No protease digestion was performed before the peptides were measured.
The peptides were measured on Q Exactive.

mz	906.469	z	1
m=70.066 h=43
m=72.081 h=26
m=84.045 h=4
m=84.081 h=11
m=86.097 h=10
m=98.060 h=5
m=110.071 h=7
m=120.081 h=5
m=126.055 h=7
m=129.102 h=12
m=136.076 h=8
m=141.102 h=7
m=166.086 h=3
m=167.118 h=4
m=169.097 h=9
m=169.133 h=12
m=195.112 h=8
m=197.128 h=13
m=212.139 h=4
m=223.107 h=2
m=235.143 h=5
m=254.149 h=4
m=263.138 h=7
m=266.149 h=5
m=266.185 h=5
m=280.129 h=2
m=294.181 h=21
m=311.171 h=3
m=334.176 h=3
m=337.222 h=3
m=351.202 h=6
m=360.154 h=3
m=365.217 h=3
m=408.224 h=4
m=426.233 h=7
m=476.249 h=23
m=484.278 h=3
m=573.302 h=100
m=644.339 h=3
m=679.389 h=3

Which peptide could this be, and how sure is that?
VYAPPVGGF
Assignment confidence: very high, 99%

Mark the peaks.
70.066	imm(P)
72.081	imm(V)
120.081	imm(F)
136.076	imm(Y)
141.102	internal-AP-CO
166.086	y1
167.118	internal-PP-CO
169.097	internal-AP
169.133	internal-PV-CO
195.112	internal-PP
197.128	internal-PV
223.107	y2
235.143	a2
254.149	internal-PVG
263.138	b2
266.149	internal-APP
280.129	y3
294.181	internal-PPV
311.171	internal-PVGG
334.176	b3
351.202	internal-PPVG
365.217	internal-APPV
408.224	internal-PPVGG
476.249	y5
573.302	y6
644.339	y7

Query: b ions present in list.
b2 and b3.

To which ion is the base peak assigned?
What appears at m/z 573.302 is y6, namely the last 6 residues (PPVGGF), charge 1+.